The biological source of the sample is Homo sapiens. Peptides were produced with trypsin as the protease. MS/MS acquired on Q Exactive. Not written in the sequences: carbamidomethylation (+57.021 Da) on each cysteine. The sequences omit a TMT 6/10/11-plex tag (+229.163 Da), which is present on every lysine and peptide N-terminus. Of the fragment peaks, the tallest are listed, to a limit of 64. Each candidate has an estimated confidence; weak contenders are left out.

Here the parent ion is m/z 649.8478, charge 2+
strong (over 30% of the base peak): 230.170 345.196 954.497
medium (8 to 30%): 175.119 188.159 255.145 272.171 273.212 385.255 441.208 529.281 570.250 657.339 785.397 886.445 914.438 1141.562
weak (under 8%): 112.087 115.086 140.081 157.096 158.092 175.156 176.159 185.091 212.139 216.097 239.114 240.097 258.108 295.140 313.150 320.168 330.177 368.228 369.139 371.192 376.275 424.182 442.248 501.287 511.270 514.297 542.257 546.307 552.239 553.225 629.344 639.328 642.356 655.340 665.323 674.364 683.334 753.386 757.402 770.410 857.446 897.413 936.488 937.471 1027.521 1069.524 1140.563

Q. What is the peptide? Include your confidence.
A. {"DPSQQELPR": "near certain"}

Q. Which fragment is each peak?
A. 175.119 = y1 | 272.171 = y2 | 385.255 = y3 | 514.297 = y4 | 642.356 = y5 | 770.410 = y6 | 857.446 = y7 | 954.497 = y8 | 345.196 = b1 | 442.248 = b2 | 529.281 = b3 | 657.339 = b4 | 785.397 = b5 | 914.438 = b6 | 1027.521 = b7 | 158.092 = y1-NH3 | 255.145 = y2-NH3 | 368.228 = y3-NH3 | 753.386 = y6-NH3 | 936.488 = y8-H2O | 937.471 = y8-NH3 | 511.270 = b3-H2O | 639.328 = b4-H2O | 897.413 = b6-NH3 | 501.287 = a3 | 629.344 = a4 | 757.402 = a5 | 886.445 = a6 | 157.096 = internal PS-CO | 185.091 = internal PS | 216.097 = internal SQ | 240.097 = internal QE-H2O | 258.108 = internal QE | 295.140 = internal PSQ-H2O | 313.150 = internal PSQ | 371.192 = internal QEL | 441.208 = internal PSQQ | 570.250 = internal PSQQE | 683.334 = internal PSQQEL | 112.087 = imm(R-NH3) | 230.170 = tag ion

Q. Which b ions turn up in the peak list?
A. b1, b2, b3, b4, b5, b6 and b7.

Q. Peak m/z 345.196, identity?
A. m/z 345.196 corresponds to b1, i.e. the first residue (D), charge 1+.